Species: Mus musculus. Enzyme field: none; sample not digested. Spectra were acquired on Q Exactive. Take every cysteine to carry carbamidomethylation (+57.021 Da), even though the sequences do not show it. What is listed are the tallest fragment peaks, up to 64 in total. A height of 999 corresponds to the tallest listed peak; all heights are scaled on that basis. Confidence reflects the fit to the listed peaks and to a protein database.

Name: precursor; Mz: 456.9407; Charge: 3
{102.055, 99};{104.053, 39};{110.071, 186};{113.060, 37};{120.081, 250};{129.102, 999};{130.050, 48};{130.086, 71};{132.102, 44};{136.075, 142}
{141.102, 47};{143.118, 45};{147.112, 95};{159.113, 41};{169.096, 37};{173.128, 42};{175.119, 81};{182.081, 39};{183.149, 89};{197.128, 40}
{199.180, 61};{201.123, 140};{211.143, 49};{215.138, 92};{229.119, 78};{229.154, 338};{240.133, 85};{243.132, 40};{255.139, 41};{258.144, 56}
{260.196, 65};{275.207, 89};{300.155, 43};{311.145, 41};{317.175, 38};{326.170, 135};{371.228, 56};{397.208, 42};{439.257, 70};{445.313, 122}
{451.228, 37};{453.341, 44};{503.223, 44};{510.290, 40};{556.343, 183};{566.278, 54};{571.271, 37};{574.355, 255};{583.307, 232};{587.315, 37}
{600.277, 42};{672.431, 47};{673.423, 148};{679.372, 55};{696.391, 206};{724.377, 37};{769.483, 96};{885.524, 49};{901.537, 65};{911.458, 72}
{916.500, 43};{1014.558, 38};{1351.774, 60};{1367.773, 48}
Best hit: KEPIDIVEGIKK (99%)
Mods: none; Elemental formula: C62H109N15O19; Theoretical neutral mass: 1367.8024 Da; Bonds covered: 8 of 11; Protein: Succinate--CoA ligase [ADP-forming] subunit beta, mitochondrial (Sucla2, Q9Z2I9); Location: 205-216; Neutral mass: 1367.800 Da; Stretches of unproven order: K1-E2, P3-I4, G9-I10
Explained peaks:
{102.055, 99} immonium E;{104.053, 39} ?;{110.071, 186} ?;{113.060, 37} ?;{120.081, 250} ?;{129.102, 999} y1-H2O;{130.050, 48} ?;{130.086, 71} y1-NH3;{132.102, 44} ?;{136.075, 142} ?
{141.102, 47} ?;{143.118, 45} ?;{147.112, 95} y1;{159.113, 41} ?;{169.096, 37} b3-H2O^2;{173.128, 42} ?;{175.119, 81} ?;{182.081, 39} ?;{183.149, 89} ?;{197.128, 40} ?
{199.180, 61} ?;{201.123, 140} ?;{211.143, 49} ?;{215.138, 92} ?;{229.119, 78} ?;{229.154, 338} ?;{240.133, 85} b2-H2O;{243.132, 40} ?;{255.139, 41} ?;{258.144, 56} b2
{260.196, 65} ?;{275.207, 89} y2;{300.155, 43} int(EGI);{311.145, 41} ?;{317.175, 38} ?;{326.170, 135} int(PID);{371.228, 56} y10^3;{397.208, 42} ?;{439.257, 70} int(PIDI);{445.313, 122} y4
{451.228, 37} ?;{453.341, 44} ?;{503.223, 44} ?;{510.290, 40} ?;{556.343, 183} y10^2;{566.278, 54} b5-NH3;{571.271, 37} ?;{574.355, 255} y5;{583.307, 232} b5;{587.315, 37} ?
{600.277, 42} ?;{672.431, 47} ?;{673.423, 148} y6;{679.372, 55} ?;{696.391, 206} b6;{724.377, 37} ?;{769.483, 96} y7-NH3;{885.524, 49} ?;{901.537, 65} y8;{911.458, 72} ?
{916.500, 43} ?;{1014.558, 38} ?;{1351.774, 60} ?;{1367.773, 48} ?